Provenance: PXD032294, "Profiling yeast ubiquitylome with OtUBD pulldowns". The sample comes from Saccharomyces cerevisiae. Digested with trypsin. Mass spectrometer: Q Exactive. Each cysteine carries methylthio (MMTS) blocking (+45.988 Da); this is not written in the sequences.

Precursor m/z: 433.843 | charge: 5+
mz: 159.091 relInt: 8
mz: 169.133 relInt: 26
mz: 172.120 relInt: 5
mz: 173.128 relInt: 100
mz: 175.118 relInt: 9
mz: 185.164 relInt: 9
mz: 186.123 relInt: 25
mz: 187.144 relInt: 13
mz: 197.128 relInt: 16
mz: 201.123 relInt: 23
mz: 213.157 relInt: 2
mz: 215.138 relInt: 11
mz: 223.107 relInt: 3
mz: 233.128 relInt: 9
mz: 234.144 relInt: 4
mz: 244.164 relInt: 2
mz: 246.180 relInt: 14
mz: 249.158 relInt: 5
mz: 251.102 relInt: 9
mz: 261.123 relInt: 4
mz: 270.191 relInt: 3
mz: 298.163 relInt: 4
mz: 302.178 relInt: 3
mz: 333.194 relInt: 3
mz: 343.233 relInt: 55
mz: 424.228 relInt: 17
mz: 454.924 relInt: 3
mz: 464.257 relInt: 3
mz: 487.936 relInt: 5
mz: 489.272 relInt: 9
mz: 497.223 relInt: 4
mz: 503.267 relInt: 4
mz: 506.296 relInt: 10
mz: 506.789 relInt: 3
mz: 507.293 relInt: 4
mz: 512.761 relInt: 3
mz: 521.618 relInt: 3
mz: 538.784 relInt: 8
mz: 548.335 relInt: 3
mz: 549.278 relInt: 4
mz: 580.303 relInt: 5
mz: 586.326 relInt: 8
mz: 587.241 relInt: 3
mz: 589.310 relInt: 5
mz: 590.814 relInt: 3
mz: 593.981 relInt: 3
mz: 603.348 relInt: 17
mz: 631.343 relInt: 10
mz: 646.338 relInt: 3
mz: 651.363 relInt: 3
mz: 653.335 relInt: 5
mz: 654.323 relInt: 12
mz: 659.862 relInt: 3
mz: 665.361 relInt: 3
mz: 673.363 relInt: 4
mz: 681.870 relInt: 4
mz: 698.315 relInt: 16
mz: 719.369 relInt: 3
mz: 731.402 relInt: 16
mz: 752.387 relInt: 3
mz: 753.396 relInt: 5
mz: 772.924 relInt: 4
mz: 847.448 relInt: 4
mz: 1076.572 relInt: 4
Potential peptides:
- SLGKPGSM(+15.99)HLRPIATPYPVK (secure, 98%)
Intensity explained: 61%
Bond coverage: 9 of 19
From protein: Acetyl-CoA carboxylase (ACC1, Q00955)
Protein positions: 1471-1490
Species: Saccharomyces cerevisiae
Precursor neutral mass: 2164.179 Da
Order taken from the database: S1-L2, G3-L10, P12-I13, V19-K20
Matched peaks:
a2: 173.128
y3: 343.233
PV-CO internal: 169.133
GK internal: 186.123
b2: 201.123
y5: 603.348
PV internal: 197.128
b14(2+): 731.402
y2: 246.180
y4: 506.296
y4-NH3: 489.272
PY-CO internal: 233.128
y5-NH3: 586.326
y3(2+): 172.120
b14(3+): 487.936
PY internal: 261.123
b15-H2O(2+): 772.924
b15(3+): 521.618
b13(3+): 464.257
b11(2+): 590.814
b10(2+): 512.761
LR internal: 270.191
y5(2+): 302.178